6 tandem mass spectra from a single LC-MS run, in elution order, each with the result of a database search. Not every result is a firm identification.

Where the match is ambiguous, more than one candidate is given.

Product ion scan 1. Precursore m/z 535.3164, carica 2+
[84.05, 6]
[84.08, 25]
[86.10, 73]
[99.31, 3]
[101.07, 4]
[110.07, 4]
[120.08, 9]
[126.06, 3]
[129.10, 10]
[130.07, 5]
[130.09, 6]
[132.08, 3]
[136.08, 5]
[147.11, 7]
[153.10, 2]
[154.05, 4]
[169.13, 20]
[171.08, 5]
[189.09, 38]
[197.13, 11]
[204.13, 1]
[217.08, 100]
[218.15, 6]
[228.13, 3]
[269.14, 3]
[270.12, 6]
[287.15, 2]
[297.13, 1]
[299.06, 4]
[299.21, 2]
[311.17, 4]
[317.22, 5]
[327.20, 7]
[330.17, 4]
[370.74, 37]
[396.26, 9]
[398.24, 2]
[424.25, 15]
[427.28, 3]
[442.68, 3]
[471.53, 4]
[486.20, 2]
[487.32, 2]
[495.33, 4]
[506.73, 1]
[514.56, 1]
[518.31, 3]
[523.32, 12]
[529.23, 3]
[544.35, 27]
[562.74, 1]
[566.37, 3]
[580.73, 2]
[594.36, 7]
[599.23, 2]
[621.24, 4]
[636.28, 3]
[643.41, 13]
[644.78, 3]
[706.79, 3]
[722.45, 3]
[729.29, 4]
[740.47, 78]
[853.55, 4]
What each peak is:
147.11 y1+ +K
218.15 y2+ +A
317.22 y3+ +V
487.32 y5+ +GL
544.35 y6+ +G
643.41 y7+ +V
740.47 y8+ +P
370.74 y8++
853.55 y9+ +I
427.28 y9++
217.08 b2+ +SE
330.17 b3+ +I
129.10 y1-H2O+
130.09 y1-NH3+
299.21 y3-H2O+
189.09 a2+
169.13 internal PV-CO
197.13 internal PV
228.13 internal GGL
311.17 internal PVGG
327.20 internal VGGL
424.25 internal PVGGL
523.32 internal PVGGLV
84.05 Imm-E-H2O
84.08 Imm-K-NH3
86.10 Imm-L/I
Assignment: SEIPVGGLVAK [firm]

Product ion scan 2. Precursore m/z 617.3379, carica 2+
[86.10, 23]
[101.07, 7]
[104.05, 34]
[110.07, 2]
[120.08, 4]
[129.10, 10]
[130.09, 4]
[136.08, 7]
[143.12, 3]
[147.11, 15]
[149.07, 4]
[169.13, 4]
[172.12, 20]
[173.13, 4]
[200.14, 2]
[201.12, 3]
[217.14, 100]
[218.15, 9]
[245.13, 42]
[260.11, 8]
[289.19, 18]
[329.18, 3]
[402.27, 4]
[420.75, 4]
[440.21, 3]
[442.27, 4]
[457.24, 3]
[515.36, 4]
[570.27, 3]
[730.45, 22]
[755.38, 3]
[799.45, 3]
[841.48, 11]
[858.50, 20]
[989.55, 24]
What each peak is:
147.11 y1+ +K
218.15 y2+ +A
289.19 y3+ +A
402.27 y4+ +I
515.36 y5+ +L
730.45 y7+ +NT
858.50 y8+ +Q
989.55 y9+ +M
245.13 b2+ +ML
129.10 y1-H2O+
130.09 y1-NH3+
200.14 y2-H2O+
201.12 y2-NH3+
841.48 y8-NH3+
420.75 y8-H2O++
217.14 a2+
260.11 internal MQ
329.18 internal NTL
442.27 internal NTLI
86.10 Imm-L/I
101.07 Imm-Q
104.05 Imm-M
Assignment: MLMQNTLIAAK [firm]

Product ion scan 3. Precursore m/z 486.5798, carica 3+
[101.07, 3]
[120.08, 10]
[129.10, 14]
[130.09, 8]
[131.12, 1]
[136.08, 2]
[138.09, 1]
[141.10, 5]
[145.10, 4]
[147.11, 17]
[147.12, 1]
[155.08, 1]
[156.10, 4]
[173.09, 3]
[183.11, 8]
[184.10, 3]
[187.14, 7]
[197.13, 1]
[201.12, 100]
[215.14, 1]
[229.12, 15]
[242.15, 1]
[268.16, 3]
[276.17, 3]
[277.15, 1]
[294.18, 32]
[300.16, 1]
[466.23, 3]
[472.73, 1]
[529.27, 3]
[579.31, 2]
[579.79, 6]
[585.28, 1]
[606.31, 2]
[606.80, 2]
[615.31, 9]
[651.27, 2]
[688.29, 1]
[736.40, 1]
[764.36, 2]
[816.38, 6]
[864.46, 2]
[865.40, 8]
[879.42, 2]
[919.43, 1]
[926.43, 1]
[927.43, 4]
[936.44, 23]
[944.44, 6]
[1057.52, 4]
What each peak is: no ion series assigned
Assignment: not identified

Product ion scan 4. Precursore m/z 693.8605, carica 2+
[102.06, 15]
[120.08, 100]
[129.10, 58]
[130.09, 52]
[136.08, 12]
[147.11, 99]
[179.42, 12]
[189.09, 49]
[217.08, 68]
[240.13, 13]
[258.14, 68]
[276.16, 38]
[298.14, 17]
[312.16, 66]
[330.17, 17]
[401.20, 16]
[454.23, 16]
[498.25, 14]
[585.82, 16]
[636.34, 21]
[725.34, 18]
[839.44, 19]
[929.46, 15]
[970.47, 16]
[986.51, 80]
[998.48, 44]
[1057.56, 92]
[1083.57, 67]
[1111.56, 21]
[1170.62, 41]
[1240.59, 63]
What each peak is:
147.11 y1+ +K
276.16 y2+ +E
839.44 y7+
986.51 y8+ +F
1057.56 y9+ +A
1170.62 y10+ +L
585.82 y10++
636.34 y11++ +T
217.08 b2+ +DT
330.17 b3+ +L
401.20 b4+ +A
998.48 b9+
1111.56 b10+ +I
1240.59 b11+ +E
129.10 y1-H2O+
130.09 y1-NH3+
258.14 y2-H2O+
312.16 b3-H2O+
189.09 a2+
1083.57 a10+
102.06 Imm-E
120.08 Imm-F
Assignment: DTLAFEVLSIEK, carrying a sodium ion in place of a proton (+21.982 Da) at an undetermined site [good]

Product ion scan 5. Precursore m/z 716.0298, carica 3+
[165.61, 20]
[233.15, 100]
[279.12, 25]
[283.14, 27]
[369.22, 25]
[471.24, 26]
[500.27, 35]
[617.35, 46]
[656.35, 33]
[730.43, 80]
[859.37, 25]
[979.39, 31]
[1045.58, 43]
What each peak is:
617.35 y5+
730.43 y6+ +L
1045.58 y9+ +SDL
500.27 b4+
859.37 b7+ +EDD
471.24 internal DLLE
Assignment: EEKLEDDLESDLLEDIIK [good]

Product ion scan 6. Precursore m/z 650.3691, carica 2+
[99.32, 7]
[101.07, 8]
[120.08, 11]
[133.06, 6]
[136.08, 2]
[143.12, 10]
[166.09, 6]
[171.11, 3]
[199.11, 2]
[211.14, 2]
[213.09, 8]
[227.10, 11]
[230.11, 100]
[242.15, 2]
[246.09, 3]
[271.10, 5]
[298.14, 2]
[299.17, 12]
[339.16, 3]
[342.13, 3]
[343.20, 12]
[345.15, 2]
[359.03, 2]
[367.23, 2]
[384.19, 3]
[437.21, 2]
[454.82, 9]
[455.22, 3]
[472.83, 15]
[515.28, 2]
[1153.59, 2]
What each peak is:
133.06 y1+ +N
230.11 y2+ +P
343.20 y3+ +L
171.11 b2+ +GI
299.17 b3+ +Q
213.09 y2-NH3+
143.12 a2+
211.14 internal LP
242.15 internal IQ
367.23 internal GVLP
101.07 Imm-Q
120.08 Imm-F
Assignment: GIQIEFLGVLPN [fair]

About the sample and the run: The sample was taken from Saccharomyces cerevisiae. Sample details: strain: BY4741; material: cells; genotype: ARD1-protein A tagged; treatment: bait Ard1p (NatA); extract: IgG affinity purification of translating ribosomes (sel-TRAP). Proteins were digested with trypsin. Note that the data were acquired on Q Exactive with HCD fragmentation.